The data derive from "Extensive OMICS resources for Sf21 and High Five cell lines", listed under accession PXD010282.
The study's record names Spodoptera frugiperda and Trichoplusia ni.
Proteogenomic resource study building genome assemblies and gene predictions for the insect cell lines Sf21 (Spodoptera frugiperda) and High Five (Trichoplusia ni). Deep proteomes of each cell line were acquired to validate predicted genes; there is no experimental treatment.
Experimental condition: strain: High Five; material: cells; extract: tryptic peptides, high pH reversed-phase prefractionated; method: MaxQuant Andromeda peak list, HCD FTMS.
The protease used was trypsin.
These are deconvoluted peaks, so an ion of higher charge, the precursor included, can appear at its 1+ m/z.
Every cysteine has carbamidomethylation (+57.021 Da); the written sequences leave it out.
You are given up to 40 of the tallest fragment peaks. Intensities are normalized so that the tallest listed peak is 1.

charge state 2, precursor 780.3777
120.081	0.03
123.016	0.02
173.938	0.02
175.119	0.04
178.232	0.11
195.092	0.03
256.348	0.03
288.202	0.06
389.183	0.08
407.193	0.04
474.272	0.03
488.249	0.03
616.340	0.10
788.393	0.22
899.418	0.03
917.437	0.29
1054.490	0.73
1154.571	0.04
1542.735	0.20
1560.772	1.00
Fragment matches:
120.081	immonium F
175.119	y1
288.202	y2
389.183	b4-H2O
407.193	b4
474.272	y4
488.249	b5-H2O
616.340	y6
788.393	y8
899.418	y9-H2O
917.437	y9
1054.490	y10
Best match: ASFTVHEGDAAGELR
Reliability: firm
PTMs: none
Elemental formula: C66H102N20O24
Monoisotopic mass: 1558.7376 Da
Share of listed intensity explained: 54%
Measured neutral mass: 1558.741 Da